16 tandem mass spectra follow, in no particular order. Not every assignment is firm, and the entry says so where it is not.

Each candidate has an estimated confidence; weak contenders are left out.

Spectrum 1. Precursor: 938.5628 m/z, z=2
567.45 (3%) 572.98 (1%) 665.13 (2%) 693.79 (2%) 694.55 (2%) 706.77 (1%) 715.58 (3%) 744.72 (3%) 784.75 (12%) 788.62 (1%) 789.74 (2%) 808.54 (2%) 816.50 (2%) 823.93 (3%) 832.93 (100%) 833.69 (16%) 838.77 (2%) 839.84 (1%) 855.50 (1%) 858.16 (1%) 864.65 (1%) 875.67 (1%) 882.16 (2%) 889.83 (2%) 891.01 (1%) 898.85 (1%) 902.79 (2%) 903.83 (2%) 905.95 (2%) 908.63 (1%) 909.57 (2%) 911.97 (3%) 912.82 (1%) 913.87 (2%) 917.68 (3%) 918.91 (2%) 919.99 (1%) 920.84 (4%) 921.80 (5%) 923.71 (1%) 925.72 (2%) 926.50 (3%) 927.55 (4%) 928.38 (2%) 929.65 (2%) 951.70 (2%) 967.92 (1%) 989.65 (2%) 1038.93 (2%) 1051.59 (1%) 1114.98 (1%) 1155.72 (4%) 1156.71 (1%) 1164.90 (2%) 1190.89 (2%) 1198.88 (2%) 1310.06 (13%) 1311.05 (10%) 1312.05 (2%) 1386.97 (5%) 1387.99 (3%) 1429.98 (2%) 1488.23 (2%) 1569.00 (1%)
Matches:
  IVPGSLPSSAEGPVILLVK, probability 0.90
Mods: none; Precursor error: +1.6 ppm; Order not fixed by the main ion series: I1-V2, P3-L6, P7-A10, E11-K19
Peaks accounted for:
m/z 567.45: b6
m/z 832.93: y17^2+
m/z 909.57: b10
m/z 1310.06: y13
m/z 1311.05: y13 13C
m/z 1386.97: b15-H2O
m/z 1387.99: b15-H2O 13C

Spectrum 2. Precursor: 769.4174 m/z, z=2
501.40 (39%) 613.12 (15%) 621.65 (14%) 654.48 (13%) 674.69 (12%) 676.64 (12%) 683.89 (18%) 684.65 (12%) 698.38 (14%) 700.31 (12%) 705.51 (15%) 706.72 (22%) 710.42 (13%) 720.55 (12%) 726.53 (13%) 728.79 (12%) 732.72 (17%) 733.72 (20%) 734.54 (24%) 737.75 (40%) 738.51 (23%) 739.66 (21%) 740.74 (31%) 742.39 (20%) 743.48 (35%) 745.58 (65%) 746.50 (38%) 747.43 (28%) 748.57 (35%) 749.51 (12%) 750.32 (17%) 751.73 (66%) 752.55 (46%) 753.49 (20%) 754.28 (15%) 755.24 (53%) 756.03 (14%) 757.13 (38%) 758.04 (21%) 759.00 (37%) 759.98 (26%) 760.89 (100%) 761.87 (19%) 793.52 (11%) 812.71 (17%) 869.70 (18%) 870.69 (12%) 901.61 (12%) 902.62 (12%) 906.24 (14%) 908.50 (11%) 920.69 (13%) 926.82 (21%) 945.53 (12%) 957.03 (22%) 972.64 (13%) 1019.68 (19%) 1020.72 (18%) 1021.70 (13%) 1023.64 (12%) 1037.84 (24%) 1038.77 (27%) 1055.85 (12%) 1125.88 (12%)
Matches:
  VIAEAANGPLTPAADK, probability 0.80
Peaks accounted for:
m/z 501.40: y5
m/z 698.38: y7-NH3 or a8

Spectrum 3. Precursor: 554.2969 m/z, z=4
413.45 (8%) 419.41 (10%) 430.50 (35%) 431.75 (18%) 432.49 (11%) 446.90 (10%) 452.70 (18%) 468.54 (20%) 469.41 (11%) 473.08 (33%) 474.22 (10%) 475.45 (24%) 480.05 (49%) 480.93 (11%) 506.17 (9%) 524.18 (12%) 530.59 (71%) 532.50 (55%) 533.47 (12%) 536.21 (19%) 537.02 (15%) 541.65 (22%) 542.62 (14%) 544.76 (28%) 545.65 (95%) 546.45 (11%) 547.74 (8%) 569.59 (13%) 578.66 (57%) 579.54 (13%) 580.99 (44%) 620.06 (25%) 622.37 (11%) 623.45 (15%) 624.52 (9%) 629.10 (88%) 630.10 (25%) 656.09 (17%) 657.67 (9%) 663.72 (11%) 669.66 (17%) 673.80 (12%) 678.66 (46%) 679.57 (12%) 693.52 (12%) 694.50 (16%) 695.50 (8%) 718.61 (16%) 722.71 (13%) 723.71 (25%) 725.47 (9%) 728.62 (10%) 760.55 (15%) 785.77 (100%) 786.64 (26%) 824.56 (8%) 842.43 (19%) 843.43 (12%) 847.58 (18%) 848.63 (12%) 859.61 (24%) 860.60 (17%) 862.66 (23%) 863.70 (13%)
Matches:
  FHGYSPAVVTGKPLDLGGSVGR, probability 0.90
Mods: none; Precursor error: -0.4 ppm; Order not fixed by the main ion series: F1-V8, V9-T10, G11-D15, G18-R22
Peaks accounted for:
m/z 430.50: b8^2+
m/z 475.45: y5
m/z 530.59: b10^2+
m/z 532.50: y6
m/z 533.47: y6 13C
m/z 578.66: y12^2+
m/z 580.99: b17^3+
m/z 629.10: y13^2+ or b19^3+
m/z 678.66: y14^2+
m/z 760.55: y8 or b7
m/z 785.77: b15^2+
m/z 859.61: b8

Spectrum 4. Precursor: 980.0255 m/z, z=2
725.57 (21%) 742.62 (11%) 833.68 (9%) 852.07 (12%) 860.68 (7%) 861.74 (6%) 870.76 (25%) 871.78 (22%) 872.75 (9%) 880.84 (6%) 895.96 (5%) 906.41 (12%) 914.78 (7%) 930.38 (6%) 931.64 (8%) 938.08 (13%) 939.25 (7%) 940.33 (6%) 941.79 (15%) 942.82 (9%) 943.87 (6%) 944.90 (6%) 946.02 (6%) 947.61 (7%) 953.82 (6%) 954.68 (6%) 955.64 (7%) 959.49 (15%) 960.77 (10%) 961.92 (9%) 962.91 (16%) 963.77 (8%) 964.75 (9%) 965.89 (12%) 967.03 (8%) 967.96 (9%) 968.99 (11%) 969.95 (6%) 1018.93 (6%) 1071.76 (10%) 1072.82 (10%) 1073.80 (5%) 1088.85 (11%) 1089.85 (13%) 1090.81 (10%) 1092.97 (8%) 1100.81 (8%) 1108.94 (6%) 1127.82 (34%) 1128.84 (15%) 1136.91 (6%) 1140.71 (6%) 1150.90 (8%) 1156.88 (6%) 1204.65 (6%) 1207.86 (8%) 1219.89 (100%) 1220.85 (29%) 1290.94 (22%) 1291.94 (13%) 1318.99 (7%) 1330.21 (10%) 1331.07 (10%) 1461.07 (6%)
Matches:
  SAALVVDNTFAPMVLSPAR, probability 0.60
Peaks accounted for:
m/z 742.62: a8
m/z 870.76: y8
m/z 941.79: y9
m/z 942.82: y9 13C
m/z 1071.76: b11-H2O or y10-NH3
m/z 1088.85: y10
m/z 1089.85: b11
m/z 1090.81: b11 13C

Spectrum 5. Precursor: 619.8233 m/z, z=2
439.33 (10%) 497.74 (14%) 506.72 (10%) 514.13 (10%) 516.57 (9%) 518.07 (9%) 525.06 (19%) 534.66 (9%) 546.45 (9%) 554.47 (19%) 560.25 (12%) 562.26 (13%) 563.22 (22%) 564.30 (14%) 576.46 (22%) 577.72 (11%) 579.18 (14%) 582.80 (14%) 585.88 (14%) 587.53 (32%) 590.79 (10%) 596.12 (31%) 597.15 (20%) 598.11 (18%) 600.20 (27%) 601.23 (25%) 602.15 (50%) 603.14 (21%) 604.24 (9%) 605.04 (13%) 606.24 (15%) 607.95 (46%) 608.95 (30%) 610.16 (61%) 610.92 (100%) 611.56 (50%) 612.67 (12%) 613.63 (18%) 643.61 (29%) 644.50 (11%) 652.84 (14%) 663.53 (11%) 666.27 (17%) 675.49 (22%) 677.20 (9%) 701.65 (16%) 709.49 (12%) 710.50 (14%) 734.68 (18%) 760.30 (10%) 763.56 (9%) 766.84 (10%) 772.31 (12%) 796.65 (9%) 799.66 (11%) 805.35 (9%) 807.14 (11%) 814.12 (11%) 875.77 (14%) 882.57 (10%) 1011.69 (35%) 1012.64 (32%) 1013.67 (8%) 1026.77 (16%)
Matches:
  [Gln->pyro-Glu]-QDHSLVALGSTK, probability 0.95
Mods: cyclisation to pyroglutamate on the N-terminus; Precursor error: +1.4 ppm; Order not fixed by the main ion series: Q1-D2, S4-L5, A7-K12
Peaks accounted for:
m/z 576.46: y6
m/z 610.92: prec-H2O^2+
m/z 663.53: b6
m/z 675.49: y7
m/z 875.77: y9
m/z 1012.64: y10
m/z 1013.67: y10 13C

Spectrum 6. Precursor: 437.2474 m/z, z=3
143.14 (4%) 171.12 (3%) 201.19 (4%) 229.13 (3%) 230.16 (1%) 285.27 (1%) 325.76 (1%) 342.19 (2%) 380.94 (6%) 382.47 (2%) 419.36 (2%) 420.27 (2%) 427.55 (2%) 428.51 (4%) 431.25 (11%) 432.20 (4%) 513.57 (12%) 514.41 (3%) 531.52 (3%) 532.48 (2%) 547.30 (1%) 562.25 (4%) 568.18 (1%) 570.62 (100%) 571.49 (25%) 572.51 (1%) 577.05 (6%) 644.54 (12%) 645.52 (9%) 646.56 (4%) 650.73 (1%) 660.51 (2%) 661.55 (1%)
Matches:
  GINFDLPHVVAK, probability 0.90
Mods: none; Precursor error: +1.0 ppm; Order not fixed by the main ion series: G1-I2, F4-D5, L6-K12
Peaks accounted for:
m/z 171.12: b2
m/z 201.19: y2-NH3
m/z 382.47: y7^2+
m/z 513.57: y9^2+
m/z 570.62: y10^2+

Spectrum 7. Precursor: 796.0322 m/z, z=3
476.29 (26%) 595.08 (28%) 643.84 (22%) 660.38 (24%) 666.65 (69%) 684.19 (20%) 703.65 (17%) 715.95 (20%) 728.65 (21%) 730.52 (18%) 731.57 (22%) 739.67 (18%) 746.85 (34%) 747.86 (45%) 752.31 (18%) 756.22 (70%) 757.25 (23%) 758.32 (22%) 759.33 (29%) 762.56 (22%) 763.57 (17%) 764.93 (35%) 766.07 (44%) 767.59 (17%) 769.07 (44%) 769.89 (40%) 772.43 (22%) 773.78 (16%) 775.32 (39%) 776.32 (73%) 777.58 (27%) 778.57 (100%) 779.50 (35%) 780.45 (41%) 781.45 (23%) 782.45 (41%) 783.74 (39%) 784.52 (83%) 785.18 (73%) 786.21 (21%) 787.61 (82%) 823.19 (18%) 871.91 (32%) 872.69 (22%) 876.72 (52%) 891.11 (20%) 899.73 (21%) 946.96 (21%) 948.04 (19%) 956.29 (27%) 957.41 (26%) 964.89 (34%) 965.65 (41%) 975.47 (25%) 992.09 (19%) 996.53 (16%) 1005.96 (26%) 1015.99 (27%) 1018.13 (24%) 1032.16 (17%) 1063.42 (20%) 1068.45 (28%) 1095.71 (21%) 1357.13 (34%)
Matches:
  QYESHVYSESSNVTDAIVDSR, probability 0.90
Mods: none; Precursor error: +1.1 ppm; Order not fixed by the main ion series: Q1-H5, V6-N12, V18-D19, S20-R21
Peaks accounted for:
m/z 476.29: y4
m/z 660.38: y6
m/z 756.22: b13^2+
m/z 775.32: y7
m/z 871.91: y16^2+
m/z 876.72: y8
m/z 899.73: b16^2+
m/z 946.96: b17-H2O^2+
m/z 956.29: b17^2+
m/z 975.47: y9
m/z 996.53: b18-H2O^2+
m/z 1063.42: b19^2+

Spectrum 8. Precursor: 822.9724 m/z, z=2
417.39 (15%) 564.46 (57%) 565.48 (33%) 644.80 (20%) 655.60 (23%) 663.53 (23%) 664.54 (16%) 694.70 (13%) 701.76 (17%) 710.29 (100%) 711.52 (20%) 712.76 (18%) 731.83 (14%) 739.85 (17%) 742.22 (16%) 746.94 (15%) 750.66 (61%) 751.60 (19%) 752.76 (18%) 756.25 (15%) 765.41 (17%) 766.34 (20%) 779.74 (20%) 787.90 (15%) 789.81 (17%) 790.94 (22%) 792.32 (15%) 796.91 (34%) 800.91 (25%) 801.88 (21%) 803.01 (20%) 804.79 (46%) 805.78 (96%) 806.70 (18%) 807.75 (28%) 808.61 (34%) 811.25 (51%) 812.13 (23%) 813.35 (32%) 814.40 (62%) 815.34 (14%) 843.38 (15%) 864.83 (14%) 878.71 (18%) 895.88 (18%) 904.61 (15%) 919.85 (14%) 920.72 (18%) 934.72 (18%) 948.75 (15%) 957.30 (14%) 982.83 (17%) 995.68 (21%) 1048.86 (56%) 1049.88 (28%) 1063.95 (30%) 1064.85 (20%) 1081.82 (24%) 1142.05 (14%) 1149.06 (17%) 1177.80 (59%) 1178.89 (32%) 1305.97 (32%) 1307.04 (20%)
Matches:
  LLLQENIASVFLER, probability 0.99
Mods: none; Precursor error: +3.4 ppm; Order not fixed by the main ion series: I7-A8, L12-R14
Peaks accounted for:
m/z 417.39: y3
m/z 564.46: y4
m/z 663.53: y5
m/z 710.29: y12^2+
m/z 750.66: y6
m/z 751.60: y6 13C
m/z 814.40: prec-H2O^2+
m/z 878.71: b8-NH3
m/z 934.72: y8
m/z 982.83: b9
m/z 1048.86: y9
m/z 1049.88: y9 13C
m/z 1081.82: b10
m/z 1177.80: y10
m/z 1178.89: y10 13C
m/z 1305.97: y11
m/z 1307.04: y11 13C

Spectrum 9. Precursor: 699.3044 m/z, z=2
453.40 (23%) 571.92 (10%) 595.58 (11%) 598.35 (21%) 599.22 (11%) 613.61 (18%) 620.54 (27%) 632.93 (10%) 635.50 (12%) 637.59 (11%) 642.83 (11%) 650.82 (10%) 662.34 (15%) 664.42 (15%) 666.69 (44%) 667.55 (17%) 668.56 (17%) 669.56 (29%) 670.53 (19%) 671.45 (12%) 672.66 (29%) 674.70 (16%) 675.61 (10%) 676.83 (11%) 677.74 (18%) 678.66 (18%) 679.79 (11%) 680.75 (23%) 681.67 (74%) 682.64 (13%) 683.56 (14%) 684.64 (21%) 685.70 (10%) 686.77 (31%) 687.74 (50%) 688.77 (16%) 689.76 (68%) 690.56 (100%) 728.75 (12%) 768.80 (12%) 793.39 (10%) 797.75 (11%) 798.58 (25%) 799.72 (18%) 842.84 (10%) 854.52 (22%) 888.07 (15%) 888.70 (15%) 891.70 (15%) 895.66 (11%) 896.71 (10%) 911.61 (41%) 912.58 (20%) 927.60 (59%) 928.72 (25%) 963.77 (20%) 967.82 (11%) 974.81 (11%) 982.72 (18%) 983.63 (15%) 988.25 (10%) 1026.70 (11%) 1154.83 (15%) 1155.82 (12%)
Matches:
  EAGNVEEAEM[Oxidation]FR, probability 0.99
Mods: oxidation on M10; Precursor error: +1.0 ppm; Order not fixed by the main ion series: E1-N4, E9-R12
Peaks accounted for:
m/z 453.40: b5-H2O
m/z 598.35: y4
m/z 669.56: y5
m/z 690.56: prec-H2O^2+
m/z 798.58: y6
m/z 911.61: b9-H2O
m/z 927.60: y7
m/z 928.72: y7 13C
m/z 1026.70: y8

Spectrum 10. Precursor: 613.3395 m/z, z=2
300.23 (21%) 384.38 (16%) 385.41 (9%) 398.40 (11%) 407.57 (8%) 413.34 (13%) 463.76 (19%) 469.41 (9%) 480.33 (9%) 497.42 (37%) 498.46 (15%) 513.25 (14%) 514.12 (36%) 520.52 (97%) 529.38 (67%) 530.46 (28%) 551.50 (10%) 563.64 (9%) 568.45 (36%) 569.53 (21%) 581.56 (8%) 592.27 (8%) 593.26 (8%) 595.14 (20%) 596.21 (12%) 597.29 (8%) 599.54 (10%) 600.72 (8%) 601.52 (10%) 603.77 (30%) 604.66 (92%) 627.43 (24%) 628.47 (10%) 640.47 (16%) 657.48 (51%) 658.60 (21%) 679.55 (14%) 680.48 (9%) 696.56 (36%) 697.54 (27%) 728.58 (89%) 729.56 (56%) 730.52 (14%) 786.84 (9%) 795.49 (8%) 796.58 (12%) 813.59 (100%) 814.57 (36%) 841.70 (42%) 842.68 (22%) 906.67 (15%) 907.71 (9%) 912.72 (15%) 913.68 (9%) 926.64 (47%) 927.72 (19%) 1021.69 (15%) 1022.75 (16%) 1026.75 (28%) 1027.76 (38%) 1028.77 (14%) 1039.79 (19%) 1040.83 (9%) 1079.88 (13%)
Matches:
  SVLLWNTQHK, probability 0.99
Mods: none; Precursor error: +2.4 ppm; Order not fixed by the main ion series: S1-V2, T7-K10
Peaks accounted for:
m/z 300.23: b3
m/z 407.57: y6^2+
m/z 413.34: b4
m/z 513.25: y4
m/z 520.52: y8^2+
m/z 599.54: b5
m/z 604.66: prec-H2O^2+
m/z 627.43: y5
m/z 628.47: y5 13C
m/z 795.49: y6-H2O
m/z 796.58: b7-H2O or y6-NH3
m/z 813.59: y6
m/z 926.64: y7
m/z 927.72: y7 13C
m/z 1021.69: y8-H2O
m/z 1039.79: y8
m/z 1040.83: y8 13C

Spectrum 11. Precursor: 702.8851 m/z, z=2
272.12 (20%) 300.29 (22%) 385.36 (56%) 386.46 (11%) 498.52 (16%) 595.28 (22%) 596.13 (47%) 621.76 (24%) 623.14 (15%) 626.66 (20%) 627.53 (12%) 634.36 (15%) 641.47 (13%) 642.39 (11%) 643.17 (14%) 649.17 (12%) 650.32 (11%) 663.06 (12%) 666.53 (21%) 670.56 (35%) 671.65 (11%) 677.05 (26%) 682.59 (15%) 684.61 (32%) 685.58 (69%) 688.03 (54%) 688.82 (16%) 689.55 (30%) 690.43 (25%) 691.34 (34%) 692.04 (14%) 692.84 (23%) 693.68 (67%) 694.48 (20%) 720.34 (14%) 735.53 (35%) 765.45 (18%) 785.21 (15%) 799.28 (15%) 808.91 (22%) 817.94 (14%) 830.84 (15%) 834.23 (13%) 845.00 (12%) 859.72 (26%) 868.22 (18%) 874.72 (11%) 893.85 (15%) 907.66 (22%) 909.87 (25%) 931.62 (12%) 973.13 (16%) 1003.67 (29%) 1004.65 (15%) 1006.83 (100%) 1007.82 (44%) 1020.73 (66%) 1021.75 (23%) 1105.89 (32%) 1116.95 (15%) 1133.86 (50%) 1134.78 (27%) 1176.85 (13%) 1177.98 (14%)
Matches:
  NNAVFDFVLLPR, probability 0.99
Mods: none; Precursor error: -0.3 ppm; Order not fixed by the main ion series: D6-V8, P11-R12
Peaks accounted for:
m/z 272.12: y2 or a3
m/z 300.29: b3
m/z 385.36: y3
m/z 386.46: y3 13C
m/z 498.52: y4
m/z 693.68: prec-H2O^2+
m/z 859.72: y7
m/z 907.66: b8
m/z 1003.67: b9-NH3
m/z 1004.65: b9-NH3 13C
m/z 1006.83: y8
m/z 1007.82: y8 13C
m/z 1020.73: b9
m/z 1021.75: b9 13C
m/z 1105.89: y9
m/z 1133.86: b10
m/z 1134.78: b10 13C
m/z 1176.85: y10

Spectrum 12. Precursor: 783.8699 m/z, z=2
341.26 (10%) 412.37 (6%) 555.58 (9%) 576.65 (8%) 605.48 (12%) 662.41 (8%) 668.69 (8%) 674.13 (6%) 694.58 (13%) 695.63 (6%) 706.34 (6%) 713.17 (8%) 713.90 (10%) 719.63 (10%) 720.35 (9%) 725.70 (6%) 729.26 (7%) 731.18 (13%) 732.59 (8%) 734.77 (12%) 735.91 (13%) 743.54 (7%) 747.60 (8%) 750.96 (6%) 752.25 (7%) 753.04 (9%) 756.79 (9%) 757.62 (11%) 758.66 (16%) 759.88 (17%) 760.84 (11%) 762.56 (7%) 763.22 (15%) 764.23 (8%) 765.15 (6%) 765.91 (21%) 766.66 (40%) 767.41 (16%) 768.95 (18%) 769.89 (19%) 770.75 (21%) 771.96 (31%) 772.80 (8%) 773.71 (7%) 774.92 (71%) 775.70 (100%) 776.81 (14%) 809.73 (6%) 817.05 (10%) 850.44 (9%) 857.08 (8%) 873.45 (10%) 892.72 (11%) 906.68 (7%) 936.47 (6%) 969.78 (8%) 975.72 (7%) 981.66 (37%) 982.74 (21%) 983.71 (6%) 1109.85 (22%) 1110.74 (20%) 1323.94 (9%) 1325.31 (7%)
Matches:
  ENDVKGDDLYSSPK, probability 0.90
Mods: none; Precursor error: +2.8 ppm; Protein's organism: Selaginella moellendorffii; Order not fixed by the main ion series: D3-V4, G6-D7, L9-K14
Peaks accounted for:
m/z 341.26: b3-H2O
m/z 555.58: y10^2+
m/z 662.41: y12^2+ or b12^2+
m/z 694.58: y6
m/z 695.63: y6 13C
m/z 719.63: y13^2+
m/z 758.66: b7
m/z 774.92: prec-H2O^2+
m/z 809.73: y7
m/z 873.45: b8
m/z 906.68: y8-H2O
m/z 969.78: b9-NH3
m/z 981.66: y9
m/z 982.74: y9 13C
m/z 1109.85: y10
m/z 1323.94: y12

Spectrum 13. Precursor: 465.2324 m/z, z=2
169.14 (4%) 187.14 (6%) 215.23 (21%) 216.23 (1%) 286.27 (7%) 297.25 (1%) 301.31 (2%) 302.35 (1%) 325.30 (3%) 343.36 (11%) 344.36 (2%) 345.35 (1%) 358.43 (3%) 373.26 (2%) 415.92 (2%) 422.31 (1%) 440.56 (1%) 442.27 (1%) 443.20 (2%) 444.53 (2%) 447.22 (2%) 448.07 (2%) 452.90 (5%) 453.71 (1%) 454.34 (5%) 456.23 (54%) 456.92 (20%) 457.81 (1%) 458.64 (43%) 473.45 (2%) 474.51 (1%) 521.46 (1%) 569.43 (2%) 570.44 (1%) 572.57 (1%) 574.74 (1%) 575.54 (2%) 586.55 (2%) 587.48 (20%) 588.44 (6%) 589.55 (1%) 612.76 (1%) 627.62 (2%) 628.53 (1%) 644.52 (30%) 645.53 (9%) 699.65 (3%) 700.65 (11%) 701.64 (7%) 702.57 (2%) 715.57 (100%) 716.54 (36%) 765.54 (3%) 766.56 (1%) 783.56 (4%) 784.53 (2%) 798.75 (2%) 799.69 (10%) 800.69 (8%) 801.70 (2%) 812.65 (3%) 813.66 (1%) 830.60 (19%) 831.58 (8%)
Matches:
  VDAGEDPVK, probability 0.99
Mods: none; Precursor error: +0.1 ppm; Order not fixed by the main ion series: D6-V8
Peaks accounted for:
m/z 215.23: b2
m/z 286.27: b3
m/z 325.30: b4-H2O
m/z 343.36: b4 or y3
m/z 358.43: y7^2+
m/z 454.34: b5-H2O
m/z 456.23: prec-H2O^2+
m/z 458.64: y4
m/z 587.48: y5
m/z 588.44: y5 13C
m/z 644.52: y6
m/z 645.53: y6 13C
m/z 715.57: y7
m/z 716.54: y7 13C
m/z 765.54: b8-H2O
m/z 766.56: b8-H2O 13C
m/z 783.56: b8
m/z 784.53: b8 13C
m/z 812.65: y8-H2O
m/z 813.66: y8-H2O 13C
m/z 830.60: y8
m/z 831.58: y8 13C

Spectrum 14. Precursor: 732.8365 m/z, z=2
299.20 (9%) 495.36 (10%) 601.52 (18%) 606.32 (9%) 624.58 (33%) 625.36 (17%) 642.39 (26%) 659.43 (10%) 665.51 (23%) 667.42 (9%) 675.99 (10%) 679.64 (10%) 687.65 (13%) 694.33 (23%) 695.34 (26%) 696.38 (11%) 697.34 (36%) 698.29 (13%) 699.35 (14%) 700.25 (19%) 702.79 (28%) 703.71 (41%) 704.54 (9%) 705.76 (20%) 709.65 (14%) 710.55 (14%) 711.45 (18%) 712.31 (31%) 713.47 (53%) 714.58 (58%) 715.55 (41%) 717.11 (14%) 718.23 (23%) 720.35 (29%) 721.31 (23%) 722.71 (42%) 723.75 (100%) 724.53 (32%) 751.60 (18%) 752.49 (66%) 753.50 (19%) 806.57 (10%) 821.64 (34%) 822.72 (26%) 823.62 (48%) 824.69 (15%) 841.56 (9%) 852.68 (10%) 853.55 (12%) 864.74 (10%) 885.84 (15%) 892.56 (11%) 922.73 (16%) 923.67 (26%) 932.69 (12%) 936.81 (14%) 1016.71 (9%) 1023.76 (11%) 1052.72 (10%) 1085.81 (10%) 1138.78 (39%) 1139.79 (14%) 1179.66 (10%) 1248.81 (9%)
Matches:
  YYSDLAGAENAYK, probability 0.99
Mods: none; Precursor error: +1.1 ppm; Order not fixed by the main ion series: S3-D4, G7-A8, N10-K13
Peaks accounted for:
m/z 299.20: a2
m/z 495.36: y4
m/z 624.58: y5
m/z 642.39: b5
m/z 695.34: y6 or b6-H2O
m/z 713.47: b6
m/z 723.75: prec-H2O^2+
m/z 752.49: y7
m/z 753.50: y7 13C
m/z 823.62: y8
m/z 824.69: y8 13C
m/z 841.56: b8
m/z 936.81: y9
m/z 1138.78: y11
m/z 1139.79: y11 13C

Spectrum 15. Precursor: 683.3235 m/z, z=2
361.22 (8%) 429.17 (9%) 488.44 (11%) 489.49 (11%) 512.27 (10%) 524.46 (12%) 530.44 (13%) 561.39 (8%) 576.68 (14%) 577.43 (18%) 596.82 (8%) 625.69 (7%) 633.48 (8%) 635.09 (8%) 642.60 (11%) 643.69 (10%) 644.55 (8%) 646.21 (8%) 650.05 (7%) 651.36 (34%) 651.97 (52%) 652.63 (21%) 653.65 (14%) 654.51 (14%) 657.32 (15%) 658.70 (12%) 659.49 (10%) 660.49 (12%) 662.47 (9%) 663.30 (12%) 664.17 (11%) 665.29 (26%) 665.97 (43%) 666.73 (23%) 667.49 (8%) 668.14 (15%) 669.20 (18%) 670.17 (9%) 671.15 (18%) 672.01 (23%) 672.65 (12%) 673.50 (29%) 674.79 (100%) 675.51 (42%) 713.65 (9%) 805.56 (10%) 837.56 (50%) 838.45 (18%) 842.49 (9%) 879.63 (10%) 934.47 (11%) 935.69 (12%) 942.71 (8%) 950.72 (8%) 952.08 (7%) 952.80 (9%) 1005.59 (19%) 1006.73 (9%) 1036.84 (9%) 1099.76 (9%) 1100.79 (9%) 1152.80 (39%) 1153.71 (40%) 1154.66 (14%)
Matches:
  HEM[Oxidation]SVLEVYDK, probability 0.85
Mods: oxidation on M3; Precursor error: +3.1 ppm; Order not fixed by the main ion series: H1-E7, V8-K11
Peaks accounted for:
m/z 524.46: y4
m/z 674.79: prec-H2O^2+
m/z 842.49: b7
m/z 934.47: y8-H2O

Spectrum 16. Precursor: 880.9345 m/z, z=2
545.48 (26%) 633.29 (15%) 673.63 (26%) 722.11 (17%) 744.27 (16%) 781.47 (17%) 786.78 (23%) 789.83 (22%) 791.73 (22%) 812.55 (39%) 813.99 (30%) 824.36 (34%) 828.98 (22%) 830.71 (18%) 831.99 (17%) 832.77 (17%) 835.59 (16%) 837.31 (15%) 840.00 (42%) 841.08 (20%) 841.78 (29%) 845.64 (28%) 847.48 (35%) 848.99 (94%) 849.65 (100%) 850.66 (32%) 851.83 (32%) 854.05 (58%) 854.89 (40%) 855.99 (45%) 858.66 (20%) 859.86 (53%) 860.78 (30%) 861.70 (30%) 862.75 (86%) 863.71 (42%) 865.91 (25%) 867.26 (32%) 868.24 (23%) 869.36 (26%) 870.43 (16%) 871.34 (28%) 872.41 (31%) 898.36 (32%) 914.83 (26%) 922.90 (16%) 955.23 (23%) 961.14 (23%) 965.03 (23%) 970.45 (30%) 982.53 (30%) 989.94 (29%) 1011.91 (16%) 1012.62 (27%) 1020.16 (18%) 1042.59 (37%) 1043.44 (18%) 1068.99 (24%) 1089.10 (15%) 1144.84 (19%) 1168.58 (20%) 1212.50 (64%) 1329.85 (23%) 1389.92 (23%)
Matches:
  NQESM[Oxidation]LQQLQIEQR, probability 0.90
Mods: oxidation on M5; Precursor error: +1.2 ppm; Order not fixed by the main ion series: Q2-E3, S4-L6, Q8-Q10, I11-R14
Peaks accounted for:
m/z 545.48: y4
m/z 824.36: y13^2+
m/z 847.48: b7
m/z 1042.59: y8
m/z 1043.44: y8 13C
m/z 1389.92: y11

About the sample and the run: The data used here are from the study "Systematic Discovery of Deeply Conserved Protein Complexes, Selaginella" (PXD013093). organism=Selaginella moellendorffii. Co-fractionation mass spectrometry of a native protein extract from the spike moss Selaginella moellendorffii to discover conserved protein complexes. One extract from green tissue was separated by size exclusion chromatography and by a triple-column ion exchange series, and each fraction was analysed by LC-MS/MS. For digestion, trypsin was used. What were the spectra measured on? Orbitrap Fusion Lumos. Fragments were measured at unit resolution, so match them within 0.5 m/z.